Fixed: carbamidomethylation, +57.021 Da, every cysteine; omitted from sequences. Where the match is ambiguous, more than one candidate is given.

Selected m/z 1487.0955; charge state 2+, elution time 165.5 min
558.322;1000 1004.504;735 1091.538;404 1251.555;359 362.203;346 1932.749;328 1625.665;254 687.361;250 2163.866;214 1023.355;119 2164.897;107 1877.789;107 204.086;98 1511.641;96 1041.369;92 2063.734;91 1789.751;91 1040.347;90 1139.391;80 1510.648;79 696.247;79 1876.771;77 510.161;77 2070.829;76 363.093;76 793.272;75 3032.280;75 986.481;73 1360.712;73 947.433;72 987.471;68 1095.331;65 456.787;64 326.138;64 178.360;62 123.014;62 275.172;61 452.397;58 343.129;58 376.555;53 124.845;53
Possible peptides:
- FSDCWNTEGSYDCVCSPGYEPVSGAK with an M+1 precursor 85%
Mods: only the fixed ones; Molecular formula: C126H178N32O46S3; Intensity explained: 65%; Cleavages seen: 11 of 25; Neutral mass: 2972.176 Da (M+1 peak); Order not shown by the fragments: F1-C4, N6-Y11, C13-V14, P17-Y19, P21-V22, G24-K26
Labelled peaks: 558.322 [y6] | 1004.504 [y10] | 1091.538 [y11] | 1251.555 [y12] | 362.203 [y4] | 1625.665 [y15] | 687.361 [y7] | 1023.355 [b8-NH3] | 1511.641 [y14 13C] | 1510.648 [y14] | 696.247 [b5] | 510.161 [b4] | 363.093 [int. SDC] | 793.272 [b6-NH3] | 986.481 [y10-H2O] | 987.471 [y10-NH3] | 275.172 [y3]

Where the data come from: Taxon: Homo sapiens. The sample: fraction: 03. Protein digestion was performed with trypsin. Fragmentation used: HCD.